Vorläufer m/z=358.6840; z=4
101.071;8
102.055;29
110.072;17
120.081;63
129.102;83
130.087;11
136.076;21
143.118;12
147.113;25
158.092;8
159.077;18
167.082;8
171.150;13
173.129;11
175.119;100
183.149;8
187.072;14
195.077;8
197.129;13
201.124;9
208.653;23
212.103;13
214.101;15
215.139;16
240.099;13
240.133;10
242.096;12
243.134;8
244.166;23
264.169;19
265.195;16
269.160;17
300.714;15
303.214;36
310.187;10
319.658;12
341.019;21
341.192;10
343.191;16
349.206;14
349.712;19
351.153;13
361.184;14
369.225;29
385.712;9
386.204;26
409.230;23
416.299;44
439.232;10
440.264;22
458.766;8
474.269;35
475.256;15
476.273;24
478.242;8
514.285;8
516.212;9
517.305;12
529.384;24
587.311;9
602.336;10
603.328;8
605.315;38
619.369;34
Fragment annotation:
175.119 y1+
120.081 immonium F
416.299 y3+
303.214 y2+
102.055 immonium E
386.204 internal EKQ
208.653 y3++
264.169 y4++
343.191 y8+++
240.099 b2-H2O+
516.212 b4-H2O+
385.712 y6++
101.071 a1+
158.092 y1-NH3+
514.285 y8++
Putative IDs:
  QEFEKQDE(-h2o)LKR - 0.50
  QEFEKQD(-h2o)ELKR - 0.25
  QEFE(-h2o)KQDELKR - 0.10

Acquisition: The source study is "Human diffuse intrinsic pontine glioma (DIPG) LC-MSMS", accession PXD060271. Organism(s): Homo sapiens. Digestion of the proteins employed trypsin. Spectra were acquired by HCD fragmentation; the instrument was Q Exactive HF.